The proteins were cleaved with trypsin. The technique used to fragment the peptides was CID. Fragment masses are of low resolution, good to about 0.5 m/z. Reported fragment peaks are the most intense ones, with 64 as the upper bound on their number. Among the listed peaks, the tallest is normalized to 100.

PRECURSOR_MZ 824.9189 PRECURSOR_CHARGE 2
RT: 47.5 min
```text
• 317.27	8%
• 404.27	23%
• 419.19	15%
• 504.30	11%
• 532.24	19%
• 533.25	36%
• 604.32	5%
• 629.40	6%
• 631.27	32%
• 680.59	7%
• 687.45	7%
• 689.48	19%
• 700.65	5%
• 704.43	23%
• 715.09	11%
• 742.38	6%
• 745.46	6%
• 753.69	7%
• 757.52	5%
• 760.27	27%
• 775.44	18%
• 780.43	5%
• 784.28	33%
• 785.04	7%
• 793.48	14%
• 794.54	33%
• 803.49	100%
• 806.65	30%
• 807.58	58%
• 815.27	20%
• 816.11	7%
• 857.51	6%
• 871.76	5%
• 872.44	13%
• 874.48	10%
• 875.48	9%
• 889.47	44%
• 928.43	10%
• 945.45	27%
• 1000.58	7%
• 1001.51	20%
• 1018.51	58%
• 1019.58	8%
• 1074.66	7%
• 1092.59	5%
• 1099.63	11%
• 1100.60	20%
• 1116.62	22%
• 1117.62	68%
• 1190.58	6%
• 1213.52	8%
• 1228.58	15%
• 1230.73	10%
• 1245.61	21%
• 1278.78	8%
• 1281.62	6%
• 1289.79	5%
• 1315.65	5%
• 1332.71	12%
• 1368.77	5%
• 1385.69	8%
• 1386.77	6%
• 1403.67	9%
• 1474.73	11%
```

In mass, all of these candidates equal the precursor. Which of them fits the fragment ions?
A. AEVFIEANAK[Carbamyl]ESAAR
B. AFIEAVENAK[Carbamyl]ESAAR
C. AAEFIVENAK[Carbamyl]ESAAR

AAEFIVENAK[Carbamyl]ESAAR, labeled C.

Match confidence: 0.90
Annotation: y3 at 317.27 | y4 at 404.27 | y5 at 533.25 | y6 at 704.43 | y7 at 775.44 | y8 at 889.47 | y9 at 1018.51 | y10 at 1117.62 | y11 at 1230.73 | y12^2 at 689.48 | b4 at 419.19 | b5 at 532.24 | b6 at 631.27 | b7 at 760.27 | b8 at 874.48 | b9 at 945.45 | b10 at 1116.62 | b11 at 1245.61 | b12 at 1332.71 | b13 at 1403.67 | b14 at 1474.73 | y6-17 at 687.45 | y7-18 at 757.52 | y8-17 at 872.44 | y9-18 at 1000.58 | y9-17 at 1001.51 | y10-17 at 1100.60 | y14-18^2 at 780.43 | b7-18 at 742.38 | b8-17 at 857.51 | b9-17 at 928.43 | b11-17 at 1228.58 | b12-17 at 1315.65 | b13-18 at 1385.69 | a5 at 504.30 | b10-17 or y10-18 at 1099.63 | y9 13C at 1019.58